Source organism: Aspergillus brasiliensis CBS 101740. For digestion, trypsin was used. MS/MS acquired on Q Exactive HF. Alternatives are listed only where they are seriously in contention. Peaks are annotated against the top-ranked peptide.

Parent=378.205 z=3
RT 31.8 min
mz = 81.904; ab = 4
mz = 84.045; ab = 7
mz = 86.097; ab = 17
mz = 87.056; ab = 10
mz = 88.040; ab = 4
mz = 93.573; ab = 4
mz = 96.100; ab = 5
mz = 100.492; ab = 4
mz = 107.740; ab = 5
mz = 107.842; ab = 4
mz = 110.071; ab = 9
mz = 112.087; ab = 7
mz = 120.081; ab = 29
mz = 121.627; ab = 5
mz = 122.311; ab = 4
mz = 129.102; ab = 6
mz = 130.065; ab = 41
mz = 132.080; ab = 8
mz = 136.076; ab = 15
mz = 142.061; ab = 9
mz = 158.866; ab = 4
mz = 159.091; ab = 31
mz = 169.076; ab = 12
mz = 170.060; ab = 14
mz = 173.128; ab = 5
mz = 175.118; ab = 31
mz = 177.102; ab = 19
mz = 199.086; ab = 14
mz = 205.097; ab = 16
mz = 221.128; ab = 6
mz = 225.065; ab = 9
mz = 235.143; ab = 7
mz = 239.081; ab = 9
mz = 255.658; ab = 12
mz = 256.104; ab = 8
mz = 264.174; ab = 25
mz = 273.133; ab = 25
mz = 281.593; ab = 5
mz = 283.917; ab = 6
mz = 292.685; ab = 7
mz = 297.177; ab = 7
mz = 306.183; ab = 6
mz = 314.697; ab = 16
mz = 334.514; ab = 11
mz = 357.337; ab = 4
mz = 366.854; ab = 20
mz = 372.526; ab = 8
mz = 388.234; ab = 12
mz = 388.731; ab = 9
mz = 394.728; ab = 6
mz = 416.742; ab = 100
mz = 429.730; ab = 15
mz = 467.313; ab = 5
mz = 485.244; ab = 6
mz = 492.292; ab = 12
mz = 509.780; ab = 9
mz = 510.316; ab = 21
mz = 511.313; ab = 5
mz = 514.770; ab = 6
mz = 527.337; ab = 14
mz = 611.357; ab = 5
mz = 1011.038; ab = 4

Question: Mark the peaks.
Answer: [(416.742, "y7++"), (159.091, "immonium W"), (175.118, "y1"), (120.081, "immonium F"), (264.174, "y4++"), (273.133, "a2"), (510.316, "y4-NH3"), (177.102, "GF-CO internal"), (205.097, "GF internal"), (314.697, "y5++"), (527.337, "y4"), (388.234, "y6++"), (255.658, "y4-NH3++"), (87.056, "a1"), (509.780, "y8++"), (372.526, "precursor-NH3+++"), (112.087, "immonium R-NH3"), (306.183, "y5-NH3++"), (611.357, "y5-NH3")]

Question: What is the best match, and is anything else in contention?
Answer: NWGFTPVRR (99%)

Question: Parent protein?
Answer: Uncharacterized protein (ASPBRDRAFT_200615, A0A1L9U5S6), residues 205 to 213 (other genes whose proteins hold it: 1).

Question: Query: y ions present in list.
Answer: y1, y4, y5, y6, y7 and y8.

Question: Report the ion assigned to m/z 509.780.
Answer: The peak at m/z 509.780 is assigned to y8++, which represents the last 8 residues (WGFTPVRR), charge 2+.

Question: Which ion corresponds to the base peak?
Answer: For m/z 416.742, the assignment is y7++: the last 7 residues (GFTPVRR), charge 2+.